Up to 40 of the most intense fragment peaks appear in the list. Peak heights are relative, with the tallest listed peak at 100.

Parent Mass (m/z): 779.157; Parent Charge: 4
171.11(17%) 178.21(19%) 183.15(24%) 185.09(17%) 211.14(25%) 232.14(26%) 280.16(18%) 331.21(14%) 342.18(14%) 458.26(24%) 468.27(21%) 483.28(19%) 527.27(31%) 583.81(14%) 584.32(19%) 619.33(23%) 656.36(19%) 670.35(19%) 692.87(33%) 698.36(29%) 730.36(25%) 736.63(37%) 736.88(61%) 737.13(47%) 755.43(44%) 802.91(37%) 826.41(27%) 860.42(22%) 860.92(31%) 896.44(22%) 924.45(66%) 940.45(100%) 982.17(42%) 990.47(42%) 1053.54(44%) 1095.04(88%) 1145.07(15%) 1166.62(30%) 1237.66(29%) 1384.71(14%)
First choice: VAPSITEKVPLMGADGYFALINQTEHVGR 99%
Modified residues: none | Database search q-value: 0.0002 | Neutral mass: 3112.599 Da | Residues the ladder does not order: V1-A2, P3-V9, P10-M12, G13-A14, G16-Y17, T24-E25, G28-R29
Peak labels: [(171.11, "b2"), (183.15, "internal PL-CO"), (185.09, "internal PS"), (211.14, "internal PL"), (232.14, "y2"), (331.21, "y3"), (342.18, "internal PLM"), (458.26, "internal TEKV"), (468.27, "y4"), (527.27, "y9²⁺"), (583.81, "y10²⁺"), (584.32, "y10²⁺ iso1"), (619.33, "y11²⁺"), (656.36, "internal PSITEK"), (692.87, "y12²⁺"), (698.36, "y6"), (730.36, "y20³⁺"), (736.63, "y27⁴⁺"), (736.88, "y27⁴⁺ iso1"), (737.13, "y27⁴⁺ iso2"), (802.91, "y14²⁺"), (826.41, "y7"), (860.42, "y15²⁺"), (860.92, "y15²⁺ iso1"), (924.45, "y17²⁺"), (940.45, "y8"), (1053.54, "y9"), (1095.04, "y20²⁺"), (1166.62, "y10"), (1237.66, "y11"), (1384.71, "y12")]

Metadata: The sample under study is from Mycolicibacterium smegmatis. Recorded for this sample: material: cells; genotype: wild type (untagged); time: stationary phase (24 h); medium: Middlebrook 7H9 with 0.2% glycerol and 0.05% Tween 80; extract: anti-FLAG immunoprecipitation eluate. Protease for the digest: trypsin. Instrument = Orbitrap Fusion Lumos; fragmentation = HCD.